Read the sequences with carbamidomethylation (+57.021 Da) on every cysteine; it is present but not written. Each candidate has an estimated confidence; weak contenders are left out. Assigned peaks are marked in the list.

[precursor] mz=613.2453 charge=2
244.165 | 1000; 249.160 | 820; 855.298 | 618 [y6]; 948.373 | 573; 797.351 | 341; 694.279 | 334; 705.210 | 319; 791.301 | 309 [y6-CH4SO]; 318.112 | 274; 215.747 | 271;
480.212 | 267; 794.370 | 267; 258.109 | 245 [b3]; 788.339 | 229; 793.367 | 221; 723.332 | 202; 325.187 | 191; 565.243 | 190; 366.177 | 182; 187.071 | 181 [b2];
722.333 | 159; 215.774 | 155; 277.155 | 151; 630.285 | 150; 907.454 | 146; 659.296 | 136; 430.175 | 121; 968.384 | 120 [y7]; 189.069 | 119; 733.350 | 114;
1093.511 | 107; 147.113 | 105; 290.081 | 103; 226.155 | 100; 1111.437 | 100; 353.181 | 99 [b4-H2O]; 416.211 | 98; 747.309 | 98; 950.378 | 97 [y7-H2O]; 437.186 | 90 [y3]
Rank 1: EGALCEEN[Deamidated]M[Oxidation]R (confidence 60%)
Neutral mass: 1224.476 Da

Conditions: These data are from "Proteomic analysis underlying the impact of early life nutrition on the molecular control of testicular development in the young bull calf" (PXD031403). Sample species: Bos taurus. Peptides were generated by digestion with trypsin. The instrument in this experiment was Q Exactive; ions were fragmented by HCD.